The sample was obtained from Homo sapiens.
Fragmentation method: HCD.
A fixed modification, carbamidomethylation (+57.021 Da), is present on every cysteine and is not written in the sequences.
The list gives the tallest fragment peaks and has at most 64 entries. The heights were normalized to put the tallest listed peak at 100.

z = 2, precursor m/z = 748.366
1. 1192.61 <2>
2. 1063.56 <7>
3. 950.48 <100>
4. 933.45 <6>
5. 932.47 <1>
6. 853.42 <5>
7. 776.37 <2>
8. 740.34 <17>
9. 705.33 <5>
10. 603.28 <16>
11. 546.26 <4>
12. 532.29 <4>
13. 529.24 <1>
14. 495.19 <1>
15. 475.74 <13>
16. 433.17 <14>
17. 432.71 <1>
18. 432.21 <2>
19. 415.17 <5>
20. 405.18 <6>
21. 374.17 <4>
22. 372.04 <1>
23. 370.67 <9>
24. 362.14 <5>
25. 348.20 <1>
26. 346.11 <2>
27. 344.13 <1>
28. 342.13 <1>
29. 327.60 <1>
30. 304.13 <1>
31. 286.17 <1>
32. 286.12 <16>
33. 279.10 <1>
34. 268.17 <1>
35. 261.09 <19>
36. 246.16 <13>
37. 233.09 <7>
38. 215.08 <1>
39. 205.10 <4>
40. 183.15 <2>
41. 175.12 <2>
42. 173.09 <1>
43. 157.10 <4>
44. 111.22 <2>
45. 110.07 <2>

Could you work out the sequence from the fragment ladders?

The neutral mass calculated from the precursor m/z 748.366 and charge 2+ is 1494.717 Da.

The y series is read from the C-terminus and starts from water plus a proton (19.018):
y1 175.12: +156.10 = R
y2 246.16: +71.04 = A
y4 432.21: +186.05 = possibly A + D, or E + G (order not shown)
y6 603.28: +171.07 = possibly G + N (order not shown)
y7 740.34: +137.06 = H
y8 853.42: +113.08 = L/I
y10 1063.56: +210.14 = possibly L/I + P (order not shown)
y11 1192.61: +129.05 = E
From the last y ion to the intact peptide (MH+): 303.11 = residues left unassigned

b series | from N-terminus | start H+ (1.007):
b2 173.09: +172.08 = possibly A + T (order not shown)
b3 304.13: +131.04 = M
b4 433.17: +129.04 = E
b5 546.26: +113.09 = L/I
b? 950.48: +404.22 = residues left unassigned

Joining the ladders at b 546.26 and y 853.42: 97.05 = P
Joining the ladders at b 950.48 and y 603.28: 57.03 = G
Joining the ladders at b 950.48 and y 432.21: 114.04 = N

Result: (172.08 Da)MELPLHGN(186.05 Da)AR, incomplete where a mass is shown. Mass does not tell L from I, so L stands for either.

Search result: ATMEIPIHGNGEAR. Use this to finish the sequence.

The gap of 172.08 is AT, calculated 172.085.
The gap of 186.05 is GE, calculated 186.064.
The peptide's calculated mass is 1494.725 Da.

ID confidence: 99%
Fragment ions:
* 110.07 = Imm-H
* 173.09 = b2
* 175.12 = y1
* 205.10 = internal-TM-CO
* 215.08 = internal-TM-H2O
* 233.09 = internal-TM
* 246.16 = y2
* 261.09 = internal-ME
* 286.12 = b3-H2O
* 304.13 = b3
* 344.13 = internal-TME-H2O
* 348.20 = internal-PIH
* 362.14 = internal-TME
* 370.67 = y7++
* 374.17 = internal-MEI
* 405.18 = a4
* 415.17 = b4-H2O
* 432.21 = y4
* 433.17 = b4
* 475.74 = b9++
* 529.24 = y5-NH3
* 532.29 = y10++
* 546.26 = b5
* 603.28 = y6
* 740.34 = y7
* 853.42 = y8
* 932.47 = b9-H2O
* 933.45 = y9-NH3
* 950.48 = b9
* 1063.56 = y10
* 1192.61 = y11